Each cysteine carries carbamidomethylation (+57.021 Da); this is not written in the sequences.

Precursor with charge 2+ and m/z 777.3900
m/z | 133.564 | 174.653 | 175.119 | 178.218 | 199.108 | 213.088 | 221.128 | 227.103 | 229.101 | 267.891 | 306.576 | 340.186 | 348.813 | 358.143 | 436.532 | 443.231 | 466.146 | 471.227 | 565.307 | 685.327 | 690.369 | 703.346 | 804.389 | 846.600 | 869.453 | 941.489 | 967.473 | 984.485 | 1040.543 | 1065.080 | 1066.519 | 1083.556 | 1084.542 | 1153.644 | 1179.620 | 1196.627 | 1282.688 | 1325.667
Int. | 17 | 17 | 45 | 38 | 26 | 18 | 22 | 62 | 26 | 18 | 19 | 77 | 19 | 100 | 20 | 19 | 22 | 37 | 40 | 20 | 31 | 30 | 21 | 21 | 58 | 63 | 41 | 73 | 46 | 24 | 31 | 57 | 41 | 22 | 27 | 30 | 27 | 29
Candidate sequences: {"MPELVDFR[Deamidated]QYVR": 0.90}
Mods: citrullination on R8; Molecular formula: C70H108N18O20S; Error: -3.4 ppm; Share of listed intensity explained: 62%; Cleavages seen: 7 of 11; Species: Homo sapiens
Peak identities:
  358.143 b3+
  340.186 internal-PEL
  984.485 y7+
  227.103 internal-PE
  869.453 y6+
  1083.556 y8+
  175.119 y1+
  967.473 y7-NH3+
  565.307 y4+
  471.227 b4+
  1066.519 y8-NH3+
  703.346 y11-NH3++
  1196.627 y9+
  1325.667 y10+
  1179.620 y9-NH3+
  229.101 b2+
  199.108 internal-PE-CO
  685.327 b6+
  443.231 a4+

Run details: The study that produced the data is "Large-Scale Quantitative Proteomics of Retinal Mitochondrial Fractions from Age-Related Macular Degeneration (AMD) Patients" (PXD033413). Sample origin: Homo sapiens. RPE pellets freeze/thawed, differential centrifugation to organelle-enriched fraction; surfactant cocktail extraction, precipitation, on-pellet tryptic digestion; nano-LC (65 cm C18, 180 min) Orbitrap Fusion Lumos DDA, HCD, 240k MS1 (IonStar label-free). Recorded for this sample: material: retinal pigment epithelium, organelle-enriched fraction; clinical group: early AMD (Minnesota Grading System stage 2). The digesting enzyme was trypsin. Spectra from Orbitrap Fusion Lumos.